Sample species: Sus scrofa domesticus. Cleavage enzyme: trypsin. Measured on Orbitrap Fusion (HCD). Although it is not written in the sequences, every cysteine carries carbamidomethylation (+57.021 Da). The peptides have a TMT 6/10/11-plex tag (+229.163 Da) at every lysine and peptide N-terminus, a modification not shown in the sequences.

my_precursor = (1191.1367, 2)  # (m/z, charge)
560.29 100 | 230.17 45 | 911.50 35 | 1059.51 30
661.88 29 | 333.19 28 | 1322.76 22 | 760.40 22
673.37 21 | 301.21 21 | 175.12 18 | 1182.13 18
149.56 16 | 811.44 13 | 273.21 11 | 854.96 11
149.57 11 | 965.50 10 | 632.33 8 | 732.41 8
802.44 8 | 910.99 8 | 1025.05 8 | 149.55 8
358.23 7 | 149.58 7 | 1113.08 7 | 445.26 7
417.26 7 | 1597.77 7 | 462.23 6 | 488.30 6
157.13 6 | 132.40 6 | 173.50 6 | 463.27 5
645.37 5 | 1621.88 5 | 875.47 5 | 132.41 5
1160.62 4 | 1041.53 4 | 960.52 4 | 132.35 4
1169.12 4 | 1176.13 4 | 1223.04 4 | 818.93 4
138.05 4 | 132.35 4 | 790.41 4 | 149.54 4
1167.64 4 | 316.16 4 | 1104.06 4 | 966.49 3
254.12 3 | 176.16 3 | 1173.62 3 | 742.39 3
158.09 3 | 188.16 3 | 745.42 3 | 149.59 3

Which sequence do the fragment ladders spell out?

The precursor appears at m/z 1191.1367 with charge 2+; its neutral mass is 2380.259 Da.

y ions read from the C-terminal end; the starting point is water plus a proton (19.018):
y1 175.12: +156.10 = R
y3 333.19: +158.07 = maybe A + S, or G + T; order not shown
y4 462.23: +129.04 = E
y6 632.33: +170.10 = maybe A + V, or G + L/I; order not shown
y7 745.42: +113.09 = L/I
y8 802.44: +57.02 = G
y9 965.50: +163.06 = Y
y10 1322.76: +357.26 = K(+229.16)
Final y -> MH+: 1058.51 = a gap of unknown composition

The b ladder begins at 1.007 (a proton) and is read from the N-terminus:
b1 301.21: +300.20 = A with the terminal +229.16
b2 358.23: +57.02 = G
b3 445.26: +87.03 = S
b4 560.29: +115.03 = D
b5 673.37: +113.08 = L/I
b6 760.40: +87.03 = S
b 1059.51: +299.11 = a gap of unknown composition

Together the steps give AGSDLS<gap 299.11>KYGL<gap 170.10>E<gap 158.07>R, with each open stretch written as its mass. Read L as L or I.

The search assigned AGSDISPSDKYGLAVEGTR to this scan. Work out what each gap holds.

299.11 Da is PSD, whose residues add up to 299.112.
170.10 Da is AV, whose residues add up to 170.106.
158.07 Da is GT, whose residues add up to 158.069.
Whole peptide: calculated 2380.264 Da, measured 2380.259.

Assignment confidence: very high
Annotation: 175.12 is y(1), 333.19 is y(3), 462.23 is y(4), 632.33 is y(6), 745.42 is y(7), 802.44 is y(8), 965.50 is y(9), 1322.76 is y(10), 661.88 is y(10) 2+, 811.44 is y(13) 2+, 854.96 is y(14) 2+, 911.50 is y(15) 2+, 301.21 is b(1), 358.23 is b(2), 445.26 is b(3), 560.29 is b(4), 673.37 is b(5), 760.40 is b(6), 1059.51 is b(9), 790.41 is b(11) 2+, 818.93 is b(12) 2+, 875.47 is b(13) 2+, 910.99 is b(14) 2+, 960.52 is b(15) 2+, 1025.05 is b(16) 2+, 158.09 is y(1)-NH3, 316.16 is y(3)-NH3, 742.39 is b(6)-H2O, 273.21 is a(1), 417.26 is a(3), 645.37 is a(5), 732.41 is a(6), 1182.13 is parent-H2O 2+, 230.17 is tag ion